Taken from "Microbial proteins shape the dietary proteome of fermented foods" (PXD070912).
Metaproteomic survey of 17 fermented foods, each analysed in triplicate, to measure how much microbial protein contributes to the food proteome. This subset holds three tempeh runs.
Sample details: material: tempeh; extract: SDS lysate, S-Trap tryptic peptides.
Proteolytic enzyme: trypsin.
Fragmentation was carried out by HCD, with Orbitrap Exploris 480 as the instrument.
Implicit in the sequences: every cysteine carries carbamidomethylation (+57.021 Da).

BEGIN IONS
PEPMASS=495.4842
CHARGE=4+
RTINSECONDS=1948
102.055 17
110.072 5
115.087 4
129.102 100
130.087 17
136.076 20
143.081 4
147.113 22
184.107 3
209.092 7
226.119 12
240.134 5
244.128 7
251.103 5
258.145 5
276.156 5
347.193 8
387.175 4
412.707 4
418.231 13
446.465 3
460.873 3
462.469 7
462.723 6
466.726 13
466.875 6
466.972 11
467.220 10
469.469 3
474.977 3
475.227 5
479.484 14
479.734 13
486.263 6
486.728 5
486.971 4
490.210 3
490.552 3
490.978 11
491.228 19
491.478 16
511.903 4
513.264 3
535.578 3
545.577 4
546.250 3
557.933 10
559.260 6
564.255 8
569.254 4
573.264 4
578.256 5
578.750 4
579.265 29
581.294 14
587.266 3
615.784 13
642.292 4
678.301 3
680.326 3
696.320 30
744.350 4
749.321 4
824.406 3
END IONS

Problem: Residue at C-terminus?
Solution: It is lysine (K).

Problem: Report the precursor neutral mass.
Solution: 1977.908 Da [(m/z − 1.00728) × 4].

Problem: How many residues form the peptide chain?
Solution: Residue count: 17.

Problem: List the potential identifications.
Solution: DKTM[+15.9949]EKGGEYKDYAAEK [0.99]

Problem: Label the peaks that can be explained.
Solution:
102.055	E immonium
115.087	int(AA-CO)
129.102	y(1)-H2O+
130.087	y(1)-NH3+
136.076	Y immonium
143.081	int(AA)
147.113	y(1)+
226.119	b(2)-H2O+
244.128	b(2)+
258.145	y(2)-H2O+
276.156	y(2)+
347.193	y(3)+
412.707	y(7)++
418.231	y(4)+
466.726	y(16)++++
466.875	b(12)+++
479.484	precursor-CH4SO++++
479.734	precursor-CH4SO++++ iso1
490.978	precursor-H2O++++
491.228	precursor-NH3++++
491.478	precursor-NH3++++ iso1
545.577	y(14)+++
569.254	b(10)-H2O++
578.256	b(10)++
578.750	y(10)-NH3++
579.265	y(15)+++
581.294	y(5)+
587.266	y(10)++
615.784	y(11)++
642.292	b(11)++
678.301	y(6)-H2O+
696.320	y(6)+
744.350	y(13)++
824.406	y(7)+